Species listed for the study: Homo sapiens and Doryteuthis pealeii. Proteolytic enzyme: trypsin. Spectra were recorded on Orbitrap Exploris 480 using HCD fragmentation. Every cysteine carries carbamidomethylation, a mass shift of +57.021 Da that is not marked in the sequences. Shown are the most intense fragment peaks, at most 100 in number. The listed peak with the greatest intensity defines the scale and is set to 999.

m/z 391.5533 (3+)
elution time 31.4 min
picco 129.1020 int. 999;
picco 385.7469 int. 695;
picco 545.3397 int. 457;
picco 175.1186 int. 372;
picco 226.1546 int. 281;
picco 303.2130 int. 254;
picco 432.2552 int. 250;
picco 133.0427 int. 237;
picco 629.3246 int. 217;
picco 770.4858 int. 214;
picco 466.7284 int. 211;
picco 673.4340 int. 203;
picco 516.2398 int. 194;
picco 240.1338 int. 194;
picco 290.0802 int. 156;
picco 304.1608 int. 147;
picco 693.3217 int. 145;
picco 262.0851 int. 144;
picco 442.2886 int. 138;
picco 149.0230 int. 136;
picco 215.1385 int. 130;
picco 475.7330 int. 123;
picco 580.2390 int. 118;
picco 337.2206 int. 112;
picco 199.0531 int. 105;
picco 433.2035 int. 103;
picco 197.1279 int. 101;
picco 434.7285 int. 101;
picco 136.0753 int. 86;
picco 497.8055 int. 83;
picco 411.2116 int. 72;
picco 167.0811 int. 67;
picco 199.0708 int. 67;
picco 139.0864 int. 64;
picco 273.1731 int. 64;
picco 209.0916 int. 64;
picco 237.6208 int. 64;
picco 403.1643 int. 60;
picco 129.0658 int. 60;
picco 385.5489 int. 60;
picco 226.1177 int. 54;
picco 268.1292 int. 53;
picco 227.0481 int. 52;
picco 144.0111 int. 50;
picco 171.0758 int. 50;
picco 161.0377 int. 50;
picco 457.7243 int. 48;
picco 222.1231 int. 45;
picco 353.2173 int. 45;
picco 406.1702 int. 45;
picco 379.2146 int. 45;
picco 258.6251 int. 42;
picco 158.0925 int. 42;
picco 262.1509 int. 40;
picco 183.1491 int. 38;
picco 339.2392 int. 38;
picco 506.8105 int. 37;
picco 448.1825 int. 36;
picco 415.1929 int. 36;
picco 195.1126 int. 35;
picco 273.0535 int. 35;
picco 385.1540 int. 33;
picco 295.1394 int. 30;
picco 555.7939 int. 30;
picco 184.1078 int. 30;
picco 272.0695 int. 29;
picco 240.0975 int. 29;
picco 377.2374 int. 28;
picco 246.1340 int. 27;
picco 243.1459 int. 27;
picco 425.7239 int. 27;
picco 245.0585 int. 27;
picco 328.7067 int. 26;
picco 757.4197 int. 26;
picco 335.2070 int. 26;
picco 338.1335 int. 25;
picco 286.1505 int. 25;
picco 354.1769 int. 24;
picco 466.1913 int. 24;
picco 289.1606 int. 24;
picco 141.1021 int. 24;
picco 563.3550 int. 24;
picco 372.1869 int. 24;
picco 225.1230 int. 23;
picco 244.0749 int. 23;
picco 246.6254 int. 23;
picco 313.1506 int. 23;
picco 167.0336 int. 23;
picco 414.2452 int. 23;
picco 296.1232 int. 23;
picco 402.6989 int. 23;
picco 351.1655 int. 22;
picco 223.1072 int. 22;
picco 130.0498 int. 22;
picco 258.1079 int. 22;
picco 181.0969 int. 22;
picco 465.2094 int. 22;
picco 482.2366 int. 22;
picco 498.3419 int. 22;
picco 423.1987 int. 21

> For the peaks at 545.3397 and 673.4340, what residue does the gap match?
They sit 128.0943 apart, and that matches lysine (K) (residue mass 128.0950).

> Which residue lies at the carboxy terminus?
Arginine, i.e. R.

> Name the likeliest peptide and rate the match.
CELPKLEKR (near certain, 99%)

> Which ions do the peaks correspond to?
  133.0427 a1
  158.0925 y1-NH3
  175.1186 y1
  226.1546 internal PK
  262.0851 a2
  272.0695 b2-H2O
  273.1731 y4++
  290.0802 b2
  303.2130 y2
  328.7067 y5-NH3++
  337.2206 y5++
  339.2392 internal LPK
  377.2374 y6-NH3++
  385.1540 b3-H2O
  385.5489 precursor-H2O+++
  385.7469 y6++
  403.1643 b3
  414.2452 y3-H2O
  432.2552 y3
  442.2886 y7++
  497.8055 y8-H2O++
  506.8105 y8++
  545.3397 y4
  673.4340 y5
  770.4858 y6